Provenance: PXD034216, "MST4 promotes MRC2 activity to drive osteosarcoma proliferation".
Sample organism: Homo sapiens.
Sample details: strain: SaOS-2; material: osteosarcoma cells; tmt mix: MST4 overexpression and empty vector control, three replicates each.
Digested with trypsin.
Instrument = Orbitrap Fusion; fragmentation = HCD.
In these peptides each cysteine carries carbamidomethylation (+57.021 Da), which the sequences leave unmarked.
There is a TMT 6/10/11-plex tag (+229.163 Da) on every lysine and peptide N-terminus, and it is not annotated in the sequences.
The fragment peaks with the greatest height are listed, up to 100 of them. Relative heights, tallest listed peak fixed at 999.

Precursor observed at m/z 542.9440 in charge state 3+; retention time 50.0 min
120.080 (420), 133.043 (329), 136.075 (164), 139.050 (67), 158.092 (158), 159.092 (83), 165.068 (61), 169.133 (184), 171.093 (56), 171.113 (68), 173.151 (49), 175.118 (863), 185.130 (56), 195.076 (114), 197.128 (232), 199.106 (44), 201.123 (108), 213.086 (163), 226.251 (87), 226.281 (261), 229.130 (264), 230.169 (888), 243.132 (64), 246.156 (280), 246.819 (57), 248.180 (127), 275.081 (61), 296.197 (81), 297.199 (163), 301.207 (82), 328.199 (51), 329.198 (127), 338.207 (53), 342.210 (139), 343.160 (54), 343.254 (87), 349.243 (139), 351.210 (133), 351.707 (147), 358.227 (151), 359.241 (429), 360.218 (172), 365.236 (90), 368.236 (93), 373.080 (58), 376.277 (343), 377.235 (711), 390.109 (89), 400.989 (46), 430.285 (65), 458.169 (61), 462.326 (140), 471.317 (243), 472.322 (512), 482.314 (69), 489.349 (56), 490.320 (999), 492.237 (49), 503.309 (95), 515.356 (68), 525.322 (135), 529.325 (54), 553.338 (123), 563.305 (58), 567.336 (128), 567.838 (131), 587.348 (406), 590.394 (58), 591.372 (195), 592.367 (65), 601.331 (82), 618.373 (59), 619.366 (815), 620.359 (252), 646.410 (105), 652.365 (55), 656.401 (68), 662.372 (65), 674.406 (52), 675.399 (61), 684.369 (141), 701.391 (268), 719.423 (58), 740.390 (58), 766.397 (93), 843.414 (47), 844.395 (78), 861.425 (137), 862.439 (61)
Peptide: FLEM(ox)CNDLLAR
Match probability: 99%
Runners-up: -
PTMs: oxidation on M4
Chemical formula: C67[13C]4H116N17[15N]O21S2
Calculated mass: 1625.8108 Da
Share of listed intensity explained: 58%
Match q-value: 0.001
Organism: Homo sapiens
Order not shown by the fragments: none
Peak assignments: 490.320 is b2, 230.169 is tag ion, 175.118 is y1, 619.366 is b3, 377.235 is b1, 472.322 is y4, 359.241 is y3, 120.080 is F immonium, 587.348 is y5, 133.043 is C(cam) immonium, 246.156 is y2, 701.391 is y6, 229.130 is y2-NH3, 591.372 is a3, 158.092 is y1-NH3, 684.369 is y6-NH3, 462.326 is a2, 342.210 is y3-NH3, 349.243 is a1, 861.425 is y7, 766.397 is b4, 390.109 is int(CND), 844.395 is y7-NH3, 243.132 is int(LE), 275.081 is int(CN), 343.160 is int(NDL), 843.414 is y7-H2O